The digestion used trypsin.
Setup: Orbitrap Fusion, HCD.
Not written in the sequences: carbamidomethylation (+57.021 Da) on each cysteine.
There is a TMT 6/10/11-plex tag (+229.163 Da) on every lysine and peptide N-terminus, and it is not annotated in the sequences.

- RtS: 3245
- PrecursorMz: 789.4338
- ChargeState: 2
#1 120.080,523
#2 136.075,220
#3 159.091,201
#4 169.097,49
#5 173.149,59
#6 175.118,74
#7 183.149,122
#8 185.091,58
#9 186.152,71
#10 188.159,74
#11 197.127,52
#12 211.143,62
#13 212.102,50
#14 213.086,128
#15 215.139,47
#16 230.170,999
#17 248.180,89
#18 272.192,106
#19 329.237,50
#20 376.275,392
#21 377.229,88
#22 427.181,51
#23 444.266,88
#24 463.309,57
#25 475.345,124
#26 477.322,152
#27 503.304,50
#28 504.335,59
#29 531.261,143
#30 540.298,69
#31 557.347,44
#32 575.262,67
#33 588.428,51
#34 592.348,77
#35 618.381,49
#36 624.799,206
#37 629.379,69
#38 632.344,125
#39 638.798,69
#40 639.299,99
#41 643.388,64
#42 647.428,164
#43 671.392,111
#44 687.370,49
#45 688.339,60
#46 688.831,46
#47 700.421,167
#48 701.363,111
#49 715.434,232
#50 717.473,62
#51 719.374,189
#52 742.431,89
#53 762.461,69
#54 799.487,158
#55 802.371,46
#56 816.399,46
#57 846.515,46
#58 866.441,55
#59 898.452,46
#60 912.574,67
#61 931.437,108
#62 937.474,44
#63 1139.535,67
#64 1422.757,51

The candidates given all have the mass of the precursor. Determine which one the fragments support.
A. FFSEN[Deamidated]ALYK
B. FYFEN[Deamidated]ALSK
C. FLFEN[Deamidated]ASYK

The answer is B.

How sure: 0.99
Interpreted peaks:
mz,ion
230.170,cleaved tag
120.080,immonium F
376.275,y1
136.075,immonium Y
647.428,y4
931.437,b5
540.298,b2
762.461,y5
463.309,y2
687.370,b3
816.399,b4